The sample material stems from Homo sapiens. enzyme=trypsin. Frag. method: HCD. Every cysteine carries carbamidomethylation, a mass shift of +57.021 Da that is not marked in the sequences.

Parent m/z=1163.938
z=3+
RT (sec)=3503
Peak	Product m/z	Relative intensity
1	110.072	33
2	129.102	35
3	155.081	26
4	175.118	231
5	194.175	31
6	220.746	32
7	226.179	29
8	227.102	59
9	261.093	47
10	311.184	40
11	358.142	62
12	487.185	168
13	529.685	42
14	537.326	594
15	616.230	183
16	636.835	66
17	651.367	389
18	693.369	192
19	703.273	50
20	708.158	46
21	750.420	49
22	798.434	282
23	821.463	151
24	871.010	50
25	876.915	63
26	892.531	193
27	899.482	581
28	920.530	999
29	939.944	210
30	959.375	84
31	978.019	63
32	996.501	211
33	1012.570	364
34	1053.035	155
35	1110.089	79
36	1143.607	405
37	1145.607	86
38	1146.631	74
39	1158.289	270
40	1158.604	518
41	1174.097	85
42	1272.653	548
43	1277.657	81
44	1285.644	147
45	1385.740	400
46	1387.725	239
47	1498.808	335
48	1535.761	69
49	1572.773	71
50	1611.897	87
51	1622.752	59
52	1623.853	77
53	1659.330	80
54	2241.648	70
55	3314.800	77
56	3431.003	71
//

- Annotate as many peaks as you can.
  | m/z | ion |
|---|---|
| 175.118 | y_1 +R |
| 537.326 | y_4 +PHK |
| 651.367 | y_5 +N |
| 798.434 | y_6 +F |
| 899.482 | y_7 +T |
| 1012.570 | y_8 +L |
| 1143.607 | y_9 +M |
| 1272.653 | y_10 +E |
| 636.835 | y_10 2+ |
| 1385.740 | y_11 +L |
| 693.369 | y_11 2+ |
| 1498.808 | y_12 +L |
| 1611.897 | y_13 +L |
| 978.019 | y_17 2+ |
| 1285.644 | y_22 2+ |
| 155.081 | b_2 +GP |
| 311.184 | b_3 +R |
| 821.463 | b_8 |
| 920.530 | b_9 +V |
| 1146.631 | b_11 +PE |
| 1277.657 | b_12 +M |
| 1535.761 | b_14 +EE |
| 939.944 | b_18 2+ |
| 996.501 | b_19 2+ +L |
| 1053.035 | b_20 2+ +L |
| 1174.097 | b_22 2+ +LE |
| 1659.330 | y_29-H2O 2+ |
| 892.531 | a_9 |
| 227.102 | int. PE |
| 358.142 | int. PEM |
| 487.185 | int. PEME |
| 616.230 | int. PEMEE |
| 110.072 | imm(H) |

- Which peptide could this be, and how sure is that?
  GPRPVQSVVPEMEESGAQLLLEMLTFNPHKR
Certainty: 99%